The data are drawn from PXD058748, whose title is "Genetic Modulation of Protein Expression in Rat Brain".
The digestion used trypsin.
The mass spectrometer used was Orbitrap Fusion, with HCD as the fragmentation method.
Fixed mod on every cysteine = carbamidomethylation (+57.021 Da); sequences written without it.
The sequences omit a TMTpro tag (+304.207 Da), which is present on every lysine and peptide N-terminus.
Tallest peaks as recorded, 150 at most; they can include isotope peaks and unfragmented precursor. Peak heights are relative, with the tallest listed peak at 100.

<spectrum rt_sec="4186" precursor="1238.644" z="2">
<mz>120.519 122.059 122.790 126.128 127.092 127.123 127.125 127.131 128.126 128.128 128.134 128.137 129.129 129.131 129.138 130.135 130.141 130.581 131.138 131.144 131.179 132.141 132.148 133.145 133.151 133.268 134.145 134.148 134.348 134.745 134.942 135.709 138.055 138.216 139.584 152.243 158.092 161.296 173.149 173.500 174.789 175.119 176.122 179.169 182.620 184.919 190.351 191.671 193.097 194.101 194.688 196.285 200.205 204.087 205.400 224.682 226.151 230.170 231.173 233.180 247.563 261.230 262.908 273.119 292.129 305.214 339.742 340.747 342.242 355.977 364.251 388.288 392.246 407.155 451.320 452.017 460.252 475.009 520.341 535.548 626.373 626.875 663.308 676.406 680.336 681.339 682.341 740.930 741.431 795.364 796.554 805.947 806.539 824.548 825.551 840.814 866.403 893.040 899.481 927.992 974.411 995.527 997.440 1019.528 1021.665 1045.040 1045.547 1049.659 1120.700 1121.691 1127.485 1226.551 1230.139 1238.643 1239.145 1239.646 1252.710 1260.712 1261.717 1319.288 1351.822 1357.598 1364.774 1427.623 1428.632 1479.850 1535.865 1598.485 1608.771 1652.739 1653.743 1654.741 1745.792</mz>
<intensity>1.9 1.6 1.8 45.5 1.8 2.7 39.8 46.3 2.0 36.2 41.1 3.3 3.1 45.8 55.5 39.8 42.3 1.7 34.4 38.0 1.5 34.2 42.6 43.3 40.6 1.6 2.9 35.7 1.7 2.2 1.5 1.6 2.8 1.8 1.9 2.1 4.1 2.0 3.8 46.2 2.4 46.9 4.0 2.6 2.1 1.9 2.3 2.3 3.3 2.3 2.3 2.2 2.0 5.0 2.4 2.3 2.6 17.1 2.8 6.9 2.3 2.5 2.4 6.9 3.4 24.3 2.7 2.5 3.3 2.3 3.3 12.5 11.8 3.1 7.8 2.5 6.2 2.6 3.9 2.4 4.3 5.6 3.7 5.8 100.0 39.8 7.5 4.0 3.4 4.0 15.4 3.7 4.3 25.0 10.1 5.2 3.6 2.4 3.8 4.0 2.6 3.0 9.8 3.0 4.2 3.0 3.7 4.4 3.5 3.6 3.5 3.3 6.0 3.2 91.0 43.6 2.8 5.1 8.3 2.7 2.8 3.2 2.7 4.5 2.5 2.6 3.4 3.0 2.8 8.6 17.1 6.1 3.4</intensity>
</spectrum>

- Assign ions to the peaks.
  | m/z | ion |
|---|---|
| 175.119 | y1+ |
| 460.252 | y4+ |
| 680.336 | y6+ |
| 795.364 | y7+ |
| 866.403 | y8+ |
| 997.440 | y9+ |
| 1427.623 | y13+ |
| 1652.739 | y16+ |
| 392.246 | b1+ |
| 824.548 | b2+ |
| 1049.659 | b5+ |
| 1120.700 | b6+ |
| 1479.850 | b9+ |
| 805.947 | b10++ |
| 158.092 | y1-NH3+ |
| 273.119 | y2-NH3+ |
| 663.308 | y6-NH3+ |
| 806.539 | b2-H2O+ |
| 364.251 | a1+ |
| 796.554 | a2+ |
| 1021.665 | a5+ |
| 1230.139 | parent-NH3++ |
| 1238.643 | parent++ |
| 292.129 | internal GYA |
| 407.155 | internal ADGY |
| 305.214 | whole tag |
| 126.128 | reporter ion |
| 127.123 | reporter ion |
| 127.125 | reporter ion |
| 127.131 | reporter ion |
| 128.126 | reporter ion |
| 128.128 | reporter ion |
| 128.134 | reporter ion |
| 128.137 | reporter ion |
| 129.129 | reporter ion |
| 129.131 | reporter ion |
| 129.138 | reporter ion |
| 130.135 | reporter ion |
| 130.141 | reporter ion |
| 131.138 | reporter ion |
| 131.144 | reporter ion |
| 132.141 | reporter ion |
| 132.148 | reporter ion |
| 133.145 | reporter ion |
| 133.151 | reporter ion |
| 134.145 | reporter ion |
| 134.148 | reporter ion |
| 176.122 | y1+ 13C |
| 681.339 | y6+ 13C |
| 682.341 | y6+ 13C2 |
| 825.551 | b2+ 13C |
| 1428.632 | y13+ 13C |
| 1653.743 | y16+ 13C |
| 1654.741 | y16+ 13C2 |

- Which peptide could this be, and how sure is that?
  SKPGAAMVEMADGYAVDR - 99%

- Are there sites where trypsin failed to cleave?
  Count: 0.